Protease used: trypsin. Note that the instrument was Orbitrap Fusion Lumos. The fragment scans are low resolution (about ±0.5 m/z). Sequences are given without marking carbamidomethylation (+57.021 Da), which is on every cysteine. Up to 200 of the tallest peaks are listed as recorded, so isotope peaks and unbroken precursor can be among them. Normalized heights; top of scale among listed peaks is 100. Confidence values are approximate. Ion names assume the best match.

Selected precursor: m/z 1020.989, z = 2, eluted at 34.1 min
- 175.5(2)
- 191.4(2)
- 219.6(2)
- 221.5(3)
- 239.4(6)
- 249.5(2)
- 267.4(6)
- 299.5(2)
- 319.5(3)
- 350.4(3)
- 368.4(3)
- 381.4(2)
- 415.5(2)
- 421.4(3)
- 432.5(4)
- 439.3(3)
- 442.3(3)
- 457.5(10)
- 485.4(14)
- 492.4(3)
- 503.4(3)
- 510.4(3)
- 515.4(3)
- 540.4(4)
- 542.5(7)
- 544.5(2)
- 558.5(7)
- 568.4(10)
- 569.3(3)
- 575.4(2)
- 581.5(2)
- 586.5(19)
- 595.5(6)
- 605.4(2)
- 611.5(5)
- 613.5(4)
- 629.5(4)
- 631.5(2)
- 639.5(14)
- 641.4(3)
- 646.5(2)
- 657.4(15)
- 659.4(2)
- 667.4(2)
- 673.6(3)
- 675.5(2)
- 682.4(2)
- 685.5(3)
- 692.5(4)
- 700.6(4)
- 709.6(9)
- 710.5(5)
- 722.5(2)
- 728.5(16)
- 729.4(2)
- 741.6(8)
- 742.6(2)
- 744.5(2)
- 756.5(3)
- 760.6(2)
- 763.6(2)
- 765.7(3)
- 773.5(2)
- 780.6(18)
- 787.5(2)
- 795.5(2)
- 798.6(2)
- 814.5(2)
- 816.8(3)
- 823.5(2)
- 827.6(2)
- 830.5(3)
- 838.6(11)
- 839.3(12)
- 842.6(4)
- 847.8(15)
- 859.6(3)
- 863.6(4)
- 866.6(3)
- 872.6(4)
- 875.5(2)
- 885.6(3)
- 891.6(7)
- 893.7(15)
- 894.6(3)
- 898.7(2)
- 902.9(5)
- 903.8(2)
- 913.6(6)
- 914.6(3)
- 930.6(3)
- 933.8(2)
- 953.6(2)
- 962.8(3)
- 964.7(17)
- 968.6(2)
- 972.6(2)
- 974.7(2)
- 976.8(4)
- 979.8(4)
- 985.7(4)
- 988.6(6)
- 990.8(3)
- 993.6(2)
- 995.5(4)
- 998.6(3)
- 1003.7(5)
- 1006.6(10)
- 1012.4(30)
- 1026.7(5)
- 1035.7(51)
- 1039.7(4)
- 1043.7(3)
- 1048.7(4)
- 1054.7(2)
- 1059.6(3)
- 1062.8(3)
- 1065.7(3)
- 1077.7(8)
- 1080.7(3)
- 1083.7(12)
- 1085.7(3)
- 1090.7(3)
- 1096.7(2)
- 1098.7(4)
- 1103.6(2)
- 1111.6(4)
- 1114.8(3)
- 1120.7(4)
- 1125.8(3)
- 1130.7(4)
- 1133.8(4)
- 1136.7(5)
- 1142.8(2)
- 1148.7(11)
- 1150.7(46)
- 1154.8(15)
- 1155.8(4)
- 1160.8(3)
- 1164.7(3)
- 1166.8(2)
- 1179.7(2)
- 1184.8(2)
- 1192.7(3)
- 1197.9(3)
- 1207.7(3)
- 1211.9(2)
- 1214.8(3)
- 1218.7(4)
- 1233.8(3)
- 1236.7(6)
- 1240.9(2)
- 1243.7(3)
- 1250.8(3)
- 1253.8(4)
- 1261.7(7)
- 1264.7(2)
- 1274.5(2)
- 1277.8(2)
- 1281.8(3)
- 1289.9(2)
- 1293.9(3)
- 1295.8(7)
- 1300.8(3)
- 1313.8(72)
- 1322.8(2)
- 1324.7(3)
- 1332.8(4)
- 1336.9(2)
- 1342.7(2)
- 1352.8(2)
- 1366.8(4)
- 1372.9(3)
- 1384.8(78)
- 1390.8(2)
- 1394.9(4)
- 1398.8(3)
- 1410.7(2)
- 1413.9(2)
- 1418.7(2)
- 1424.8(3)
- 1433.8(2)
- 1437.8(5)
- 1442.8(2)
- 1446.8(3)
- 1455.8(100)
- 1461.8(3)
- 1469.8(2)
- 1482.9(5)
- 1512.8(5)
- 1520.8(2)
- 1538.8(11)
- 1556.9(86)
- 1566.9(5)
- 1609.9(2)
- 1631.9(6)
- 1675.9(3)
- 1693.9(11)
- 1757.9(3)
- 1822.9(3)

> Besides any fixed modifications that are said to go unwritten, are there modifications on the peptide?
No, there is none to report.

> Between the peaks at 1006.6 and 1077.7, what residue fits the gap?
The gap comes to 71.1. The residue that fits is alanine (A), residue mass 71.0.

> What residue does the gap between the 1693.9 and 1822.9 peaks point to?
The gap equals 129.0 and corresponds to glutamate (E), which has a residue mass of 129.0.

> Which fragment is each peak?
y5 = 595.5, y6 = 709.6, y7 = 780.6, y8 = 893.7, y9 = 964.7, y10 = 1035.7, y11 = 1150.7, y12 = 1313.8, y13 = 1384.8, y14 = 1455.8, y15 = 1556.9, y16 = 1693.9, y16++ = 847.8, y17 = 1822.9, b4 = 485.4, b5 = 586.5, b6 = 657.4, b7 = 728.5, b8 = 891.6, b9 = 1006.6, b10 = 1077.7, b11 = 1148.7, b12 = 1261.7, b13 = 1332.8, b14 = 1446.8, b15 = 1609.9, y6-NH3 = 692.5, y12-H2O = 1295.8, y14-H2O = 1437.8, y15-H2O = 1538.8, y16-H2O++ = 838.6, b5-H2O = 568.4, b6-H2O = 639.5, b9-H2O = 988.6, b10-H2O = 1059.6, b11-H2O = 1130.7, b12-H2O = 1243.7, a4 = 457.5, a6 = 629.5, a8 = 863.6, parent-H2O++ = 1012.4, b5-H2O M+1 = 569.3, b7 M+1 = 729.4, y8 M+1 = 894.6

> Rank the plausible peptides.
- AFEHTAAYDAAIANYLGSR (secure, 99%)

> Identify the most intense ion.
Ion y14 is the peak at m/z 1455.8: the last 14 residues (AAYDAAIANYLGSR), charge 1+.

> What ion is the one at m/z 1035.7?
Identity of m/z 1035.7: y10 - the last 10 residues (AAIANYLGSR), charge 1+.

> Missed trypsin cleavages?
Missed cleavages: none.

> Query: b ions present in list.
b4, b5, b6, b7, b8, b9, b10, b11, b12, b13, b14 and b15.